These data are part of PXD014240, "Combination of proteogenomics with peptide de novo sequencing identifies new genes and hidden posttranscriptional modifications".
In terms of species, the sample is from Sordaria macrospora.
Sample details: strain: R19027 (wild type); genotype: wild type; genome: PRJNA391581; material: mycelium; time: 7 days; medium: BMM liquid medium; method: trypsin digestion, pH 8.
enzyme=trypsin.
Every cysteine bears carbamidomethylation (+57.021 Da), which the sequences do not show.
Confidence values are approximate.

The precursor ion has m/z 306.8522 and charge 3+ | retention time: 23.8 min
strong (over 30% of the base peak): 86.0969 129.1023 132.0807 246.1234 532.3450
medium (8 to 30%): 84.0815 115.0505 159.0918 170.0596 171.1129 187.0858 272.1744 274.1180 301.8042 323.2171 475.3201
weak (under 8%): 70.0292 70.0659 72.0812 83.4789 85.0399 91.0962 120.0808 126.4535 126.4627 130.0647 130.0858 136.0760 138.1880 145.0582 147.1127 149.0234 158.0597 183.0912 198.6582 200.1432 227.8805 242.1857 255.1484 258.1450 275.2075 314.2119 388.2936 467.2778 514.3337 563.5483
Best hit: SWLGSLKK
Probability correct: 99%
Modifications: none | Explained intensity: 67% | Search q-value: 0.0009 | Organism: Sordaria macrospora | Observed mass: 917.535 Da
Fragment matches: 86.0969 (immonium L/I), 532.3450 (y5), 246.1234 (a2), 129.1023 (y1-H2O), 159.0918 (immonium W), 84.0815 (immonium K-NH3), 274.1180 (b2), 475.3201 (y4), 171.1129 (internal LG), 323.2171 (y6++), 275.2075 (y2), 147.1127 (y1), 514.3337 (y5-H2O), 130.0858 (y1-NH3), 388.2936 (y3), 242.1857 (internal LK), 258.1450 (internal LGS), 314.2119 (y6-H2O++)